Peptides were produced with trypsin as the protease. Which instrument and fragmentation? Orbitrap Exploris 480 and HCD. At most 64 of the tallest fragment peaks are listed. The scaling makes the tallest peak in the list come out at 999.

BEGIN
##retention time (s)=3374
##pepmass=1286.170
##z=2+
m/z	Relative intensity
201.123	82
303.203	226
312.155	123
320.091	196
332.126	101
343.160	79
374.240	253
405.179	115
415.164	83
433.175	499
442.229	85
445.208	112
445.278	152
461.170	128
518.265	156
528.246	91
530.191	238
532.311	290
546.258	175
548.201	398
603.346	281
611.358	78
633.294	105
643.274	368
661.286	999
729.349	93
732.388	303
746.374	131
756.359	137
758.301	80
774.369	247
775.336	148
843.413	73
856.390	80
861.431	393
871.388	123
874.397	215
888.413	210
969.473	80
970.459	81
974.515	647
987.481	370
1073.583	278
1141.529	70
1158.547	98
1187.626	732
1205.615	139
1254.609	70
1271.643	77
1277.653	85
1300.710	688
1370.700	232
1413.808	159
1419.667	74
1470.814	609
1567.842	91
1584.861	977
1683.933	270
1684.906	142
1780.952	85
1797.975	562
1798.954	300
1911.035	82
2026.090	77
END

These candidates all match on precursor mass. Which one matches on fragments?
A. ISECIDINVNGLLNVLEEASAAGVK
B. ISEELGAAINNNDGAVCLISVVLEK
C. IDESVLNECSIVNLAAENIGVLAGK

Option A. Count the b and y ions that match: 24 for A, 1 for B and 0 for C.

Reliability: confident, 99%
Identified fragments: b2+ at 201.123 | y3+ at 303.203 | b3-H2O+ at 312.155 | internal SEC at 320.091 | internal CID at 332.126 | internal DIN at 343.160 | y4+ at 374.240 | a4+ at 405.179 | b4-H2O+ at 415.164 | b4+ at 433.175 | internal DINV at 442.229 | internal CIDI at 445.208 | y5+ at 445.278 | internal ECID at 461.170 | a5+ at 518.265 | b5-H2O+ at 528.246 | y6+ at 532.311 | b5+ at 546.258 | y7+ at 603.346 | a6+ at 633.294 | b6-H2O+ at 643.274 | b6+ at 661.286 | y8+ at 732.388 | a7+ at 746.374 | b7-H2O+ at 756.359 | b7+ at 774.369 | y9-H2O+ at 843.413 | y9+ at 861.431 | b8-NH3+ at 871.388 | b8+ at 888.413 | b9-H2O+ at 969.473 | b9-NH3+ at 970.459 | y10+ at 974.515 | b9+ at 987.481 | y11+ at 1073.583 | b11-NH3+ at 1141.529 | b11+ at 1158.547 | y12+ at 1187.626 | b12-NH3+ at 1254.609 | parent-NH3++ at 1277.653 | y13+ at 1300.710 | y15+ at 1470.814 | y16-NH3+ at 1567.842 | y16+ at 1584.861 | y17+ at 1683.933 | y18-NH3+ at 1780.952 | y18+ at 1797.975 | y20+ at 2026.090